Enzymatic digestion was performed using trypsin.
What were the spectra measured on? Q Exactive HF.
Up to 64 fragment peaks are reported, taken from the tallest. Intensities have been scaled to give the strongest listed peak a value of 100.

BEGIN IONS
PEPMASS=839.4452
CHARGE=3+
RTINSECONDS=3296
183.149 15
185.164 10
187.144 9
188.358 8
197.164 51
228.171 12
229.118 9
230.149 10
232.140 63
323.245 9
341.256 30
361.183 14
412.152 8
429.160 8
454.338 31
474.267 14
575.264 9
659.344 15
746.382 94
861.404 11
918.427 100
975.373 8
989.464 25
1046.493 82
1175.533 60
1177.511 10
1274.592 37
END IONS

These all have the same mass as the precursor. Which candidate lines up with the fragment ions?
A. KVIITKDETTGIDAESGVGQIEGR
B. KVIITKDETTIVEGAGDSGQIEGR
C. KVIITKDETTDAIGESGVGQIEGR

B; KVIITKDETTIVEGAGDSGQIEGR. How many b and y ions match? 7 for A, 14 for B and 7 for C.

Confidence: 0.99
Matched peaks: 918.43 [y9+], 746.38 [y7+], 1046.49 [y11+], 232.14 [y2+], 1175.53 [y12+], 1274.59 [y13+], 454.34 [b4+], 341.26 [b3+], 989.46 [y10+], 659.34 [y6+], 361.18 [y3+], 474.27 [y4+], 228.17 [b2+], 861.40 [y8+], 230.15 [internal TK], 229.12 [internal VE], 323.25 [b3-H2O+]